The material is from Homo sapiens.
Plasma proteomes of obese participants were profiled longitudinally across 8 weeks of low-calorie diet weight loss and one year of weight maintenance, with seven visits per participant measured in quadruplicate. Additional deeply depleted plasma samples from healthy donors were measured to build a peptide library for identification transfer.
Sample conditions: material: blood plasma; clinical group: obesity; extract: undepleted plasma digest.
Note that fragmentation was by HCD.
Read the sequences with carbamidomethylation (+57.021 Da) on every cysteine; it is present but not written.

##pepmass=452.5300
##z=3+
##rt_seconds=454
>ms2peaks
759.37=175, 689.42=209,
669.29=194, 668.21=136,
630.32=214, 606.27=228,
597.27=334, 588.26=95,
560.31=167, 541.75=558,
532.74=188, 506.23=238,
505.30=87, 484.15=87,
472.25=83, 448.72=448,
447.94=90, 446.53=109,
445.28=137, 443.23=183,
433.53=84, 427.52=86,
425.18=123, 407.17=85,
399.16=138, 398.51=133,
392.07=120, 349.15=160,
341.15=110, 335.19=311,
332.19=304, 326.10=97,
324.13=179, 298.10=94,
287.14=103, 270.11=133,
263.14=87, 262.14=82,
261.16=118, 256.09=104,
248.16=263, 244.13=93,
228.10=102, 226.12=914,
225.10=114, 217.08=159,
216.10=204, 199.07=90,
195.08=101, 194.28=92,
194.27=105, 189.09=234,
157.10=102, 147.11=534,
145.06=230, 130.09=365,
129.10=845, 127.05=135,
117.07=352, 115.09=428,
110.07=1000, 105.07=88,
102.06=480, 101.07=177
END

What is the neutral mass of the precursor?
From (m/z − 1.00728) × 3 we get 1354.568 Da.

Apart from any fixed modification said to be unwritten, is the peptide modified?
Nope.

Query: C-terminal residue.
Lysine, i.e. K.

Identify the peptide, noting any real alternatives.
1) GSEADHEGTHSTK (high)

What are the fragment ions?
102.06 immonium E, 110.07 immonium H, 117.07 a2, 127.05 b2-H2O, 129.10 y1-H2O, 130.09 y1-NH3, 145.06 b2, 147.11 y1, 189.09 int. ST, 199.07 int. SE-H2O, 217.08 int. SE, 225.10 int. HS, 248.16 y2, 256.09 b3-H2O, 335.19 y3, 425.18 int. HEGT, 433.53 y12 3+, 446.53 precursor-H2O 3+, 448.72 y8 2+, 472.25 y4, 506.23 y9 2+, 532.74 y10-H2O 2+, 541.75 y10 2+, 597.27 y11-H2O 2+, 606.27 y11 2+, 630.32 y6, 759.37 y7